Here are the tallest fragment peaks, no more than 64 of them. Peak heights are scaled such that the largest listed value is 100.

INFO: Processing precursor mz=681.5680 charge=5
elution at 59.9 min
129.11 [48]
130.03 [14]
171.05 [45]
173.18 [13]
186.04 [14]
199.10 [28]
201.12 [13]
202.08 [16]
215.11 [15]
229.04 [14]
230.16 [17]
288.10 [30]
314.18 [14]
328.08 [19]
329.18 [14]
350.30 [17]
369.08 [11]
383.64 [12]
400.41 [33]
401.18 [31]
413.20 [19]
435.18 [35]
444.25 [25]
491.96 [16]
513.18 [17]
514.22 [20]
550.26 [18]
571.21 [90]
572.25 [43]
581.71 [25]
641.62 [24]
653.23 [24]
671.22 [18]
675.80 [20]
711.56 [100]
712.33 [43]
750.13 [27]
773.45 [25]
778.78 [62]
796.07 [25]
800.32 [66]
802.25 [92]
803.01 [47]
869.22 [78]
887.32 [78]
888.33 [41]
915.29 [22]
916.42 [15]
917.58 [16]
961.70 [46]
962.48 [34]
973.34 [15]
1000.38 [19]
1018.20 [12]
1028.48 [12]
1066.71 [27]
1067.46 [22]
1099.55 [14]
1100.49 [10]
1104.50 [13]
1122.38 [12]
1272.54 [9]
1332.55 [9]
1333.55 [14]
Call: NVREATESLASNPIHYRPVAVALDTKGPEIR
Est. probability: 0.99
Modified residues: none
Precursor mass error: +0.8 ppm
Bond coverage: 14 of 30
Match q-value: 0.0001
Measured neutral mass: 3402.804 Da
Residues the ladder does not order: N1-T6, E7-S8, S11-N12, H15-V21, D24-T25, P28-E29, I30-R31
Peak assignments:
288.10 y2 +IR
514.22 y4 +PE
571.21 y5 +G
350.30 y6²⁺ +K
915.29 y8 +DT
1028.48 y9 +L
1099.55 y10 +A
550.26 y10²⁺
961.70 y17²⁺
1018.20 y18²⁺ +I
1066.71 y19²⁺ +P
711.56 y19³⁺
778.78 y21³⁺ +SN
802.25 y22³⁺ +A
671.22 b6
887.32 b8 +ES
444.25 b8²⁺
1000.38 b9 +L
1272.54 b12 +ASN
653.23 b6-H2O
186.04 a2
800.32 b7 or y7
572.25 y5 iso1
888.33 b8 iso1
916.42 y8 iso1
1100.49 y10 iso1

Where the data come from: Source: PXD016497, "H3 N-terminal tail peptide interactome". The sample is from Xenopus laevis. Conditions of this sample: material: egg extract; extract: biotinylated H3.3 N-terminal tail peptide pull-down, streptavidin beads. Protease for the digest: trypsin. Instrument: Orbitrap Fusion (fragmentation by HCD). Low-resolution MS/MS; allow 0.5 m/z on fragment masses.